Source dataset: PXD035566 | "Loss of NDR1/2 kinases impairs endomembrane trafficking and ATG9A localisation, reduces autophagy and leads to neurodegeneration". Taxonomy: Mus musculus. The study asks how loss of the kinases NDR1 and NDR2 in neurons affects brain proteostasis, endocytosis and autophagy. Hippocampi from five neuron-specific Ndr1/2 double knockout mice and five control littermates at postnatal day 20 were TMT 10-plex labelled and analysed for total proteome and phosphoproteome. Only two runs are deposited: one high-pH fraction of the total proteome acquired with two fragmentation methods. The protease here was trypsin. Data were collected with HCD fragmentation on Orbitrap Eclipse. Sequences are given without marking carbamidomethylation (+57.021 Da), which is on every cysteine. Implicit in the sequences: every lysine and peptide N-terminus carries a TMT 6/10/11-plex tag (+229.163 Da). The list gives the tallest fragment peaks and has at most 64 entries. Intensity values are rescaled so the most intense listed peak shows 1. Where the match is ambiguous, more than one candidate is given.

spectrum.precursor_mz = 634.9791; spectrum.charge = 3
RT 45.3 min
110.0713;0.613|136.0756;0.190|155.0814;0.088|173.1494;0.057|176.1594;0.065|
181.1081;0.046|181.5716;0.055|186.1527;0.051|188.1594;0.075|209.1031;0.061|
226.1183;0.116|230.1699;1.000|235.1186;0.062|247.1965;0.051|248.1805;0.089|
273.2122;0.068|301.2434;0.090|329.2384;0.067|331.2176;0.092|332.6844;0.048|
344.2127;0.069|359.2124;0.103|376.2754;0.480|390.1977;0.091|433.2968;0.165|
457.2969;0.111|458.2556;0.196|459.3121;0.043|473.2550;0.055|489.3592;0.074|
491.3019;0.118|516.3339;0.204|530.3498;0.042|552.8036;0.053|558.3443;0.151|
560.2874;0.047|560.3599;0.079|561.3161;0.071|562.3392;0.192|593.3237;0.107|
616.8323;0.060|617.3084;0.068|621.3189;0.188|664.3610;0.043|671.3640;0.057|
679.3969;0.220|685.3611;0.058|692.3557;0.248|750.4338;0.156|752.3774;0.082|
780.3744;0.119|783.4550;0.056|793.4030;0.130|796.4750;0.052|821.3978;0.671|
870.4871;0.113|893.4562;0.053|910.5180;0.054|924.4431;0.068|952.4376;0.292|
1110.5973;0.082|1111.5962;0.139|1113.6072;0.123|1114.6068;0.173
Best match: NNYAEMHAYM(ox)GK
ID confidence: firm, 98%
Other candidates: none found
PTMs: oxidation on M10
Elemental formula: C77[13C]8H129N19[15N]2O24S2
Monoisotopic mass: 1901.9170 Da
Precursor error: -0.8 ppm
Intensity explained: 58%
Bond coverage: 8 of 11
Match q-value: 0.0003
Species: Mus musculus
Residues the ladder does not order: H7-M10
Fragment matches: y_1 = 376.2754, y_2 = 433.2968, b_1 = 344.2127, b_2 = 458.2556, b_3 = 621.3189, b_4 = 692.3557, b_5 = 821.3978, b_6 = 952.4376, y_3-CH4SO = 516.3339, y_4-CH4SO = 679.3969, y_5-CH4SO = 750.4338, a_3 = 593.3237, a_4 = 664.3610, a_5 = 793.4030, a_6 = 924.4431, immonium H = 110.0713, immonium Y = 136.0756, cleaved tag = 230.1699
Likely also present: ENSGYLK, charge 2, m/z 634.87; its peaks: b_2 = 473.2550, y_2 = 489.3592, b_3 = 560.2874, b_4 = 617.3084, b_5 = 780.3744, y_5 = 796.4750, b_6 = 893.4562, y_6 = 910.5180